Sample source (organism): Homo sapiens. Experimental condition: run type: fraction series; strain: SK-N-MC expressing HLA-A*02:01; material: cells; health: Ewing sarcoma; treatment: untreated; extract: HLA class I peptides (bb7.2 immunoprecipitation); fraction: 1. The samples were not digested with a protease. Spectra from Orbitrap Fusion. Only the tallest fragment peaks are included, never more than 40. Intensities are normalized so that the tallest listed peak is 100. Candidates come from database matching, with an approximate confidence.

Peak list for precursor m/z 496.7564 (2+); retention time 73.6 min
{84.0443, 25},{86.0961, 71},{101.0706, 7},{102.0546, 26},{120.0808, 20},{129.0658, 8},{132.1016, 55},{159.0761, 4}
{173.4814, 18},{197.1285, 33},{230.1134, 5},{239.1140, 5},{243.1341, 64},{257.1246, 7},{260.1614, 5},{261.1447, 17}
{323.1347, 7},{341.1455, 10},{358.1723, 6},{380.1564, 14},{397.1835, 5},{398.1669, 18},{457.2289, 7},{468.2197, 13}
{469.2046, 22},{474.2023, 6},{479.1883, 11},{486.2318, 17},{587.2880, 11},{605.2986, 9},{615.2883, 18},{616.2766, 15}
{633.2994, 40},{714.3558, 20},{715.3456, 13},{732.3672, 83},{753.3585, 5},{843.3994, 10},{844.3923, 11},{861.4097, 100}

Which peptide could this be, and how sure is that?
QQTGAFVEI (prob. 99%)

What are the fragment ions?
84.0443 is imm(E-H2O) | 86.0961 is imm(L/I) | 101.0706 is a1 | 102.0546 is imm(E) | 120.0808 is imm(F) | 129.0658 is internal-GA | 132.1016 is y1 | 159.0761 is internal-TG | 230.1134 is internal-QT | 239.1140 is b2-H2O | 243.1341 is y2-H2O | 257.1246 is b2 | 261.1447 is y2 | 341.1455 is b3-NH3 | 358.1723 is b3 | 397.1835 is b4-H2O | 398.1669 is b4-NH3 | 468.2197 is b5-H2O | 469.2046 is b5-NH3 | 486.2318 is b5 | 615.2883 is b6-H2O | 616.2766 is b6-NH3 | 633.2994 is b6 | 714.3558 is b7-H2O | 715.3456 is b7-NH3 | 732.3672 is b7 | 843.3994 is b8-H2O | 861.4097 is b8